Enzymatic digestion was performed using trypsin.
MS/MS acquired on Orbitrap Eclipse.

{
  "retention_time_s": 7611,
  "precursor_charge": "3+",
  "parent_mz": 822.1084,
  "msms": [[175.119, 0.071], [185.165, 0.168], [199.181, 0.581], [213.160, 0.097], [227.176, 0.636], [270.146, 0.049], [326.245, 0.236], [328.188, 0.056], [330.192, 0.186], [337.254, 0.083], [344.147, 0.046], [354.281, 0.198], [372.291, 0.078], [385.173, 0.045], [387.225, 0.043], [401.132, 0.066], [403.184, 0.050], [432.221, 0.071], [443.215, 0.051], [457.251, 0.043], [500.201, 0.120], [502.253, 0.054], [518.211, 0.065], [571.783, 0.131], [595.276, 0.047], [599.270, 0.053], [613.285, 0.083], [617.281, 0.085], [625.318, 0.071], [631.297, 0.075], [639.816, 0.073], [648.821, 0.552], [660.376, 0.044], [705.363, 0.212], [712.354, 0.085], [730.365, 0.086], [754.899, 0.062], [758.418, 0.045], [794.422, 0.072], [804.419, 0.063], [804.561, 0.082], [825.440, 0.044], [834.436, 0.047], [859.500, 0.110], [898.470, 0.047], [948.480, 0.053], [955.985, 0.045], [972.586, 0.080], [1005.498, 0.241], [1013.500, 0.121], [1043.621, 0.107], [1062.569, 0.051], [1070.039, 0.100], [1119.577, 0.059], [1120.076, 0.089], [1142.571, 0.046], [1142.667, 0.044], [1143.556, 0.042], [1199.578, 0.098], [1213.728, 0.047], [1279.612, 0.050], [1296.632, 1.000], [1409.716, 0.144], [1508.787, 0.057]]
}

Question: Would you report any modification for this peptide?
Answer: No, none to report.

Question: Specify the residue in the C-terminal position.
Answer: Arginine, written R.

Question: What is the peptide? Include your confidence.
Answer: LLVLDDSTVVLPGHGNSTTIGAER, 0.99

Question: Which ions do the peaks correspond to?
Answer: 175.119 = y1, 185.165 = LV-CO internal, 199.181 = a2, 213.160 = LV internal, 227.176 = b2, 326.245 = b3, 328.188 = VLD internal, 344.147 = LDD internal, 387.225 = STVV internal, 403.184 = DSTV internal, 432.221 = y4, 443.215 = VLDD internal, 571.783 = y11++, 639.816 = y13-H2O++, 648.821 = y13++, 705.363 = y14++, 754.899 = y15++, 834.436 = y8, 898.470 = y18++, 948.480 = y9, 955.985 = y19++, 1005.498 = y10, 1013.500 = y20++, 1070.039 = y21++, 1119.577 = y22++, 1120.076 = y22++ isotope, 1142.571 = y11, 1199.578 = y12, 1279.612 = y13-NH3, 1296.632 = y13, 1409.716 = y14, 1508.787 = y15

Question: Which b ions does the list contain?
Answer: b2 and b3.

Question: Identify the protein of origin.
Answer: Uncharacterized protein Rv2581c (Rv2581c, P9WMW3), residues 190 to 213.

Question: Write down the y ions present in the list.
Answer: y1, y4, y8, y9, y10, y11, y12, y13, y14, y15, y18, y19, y20, y21 and y22.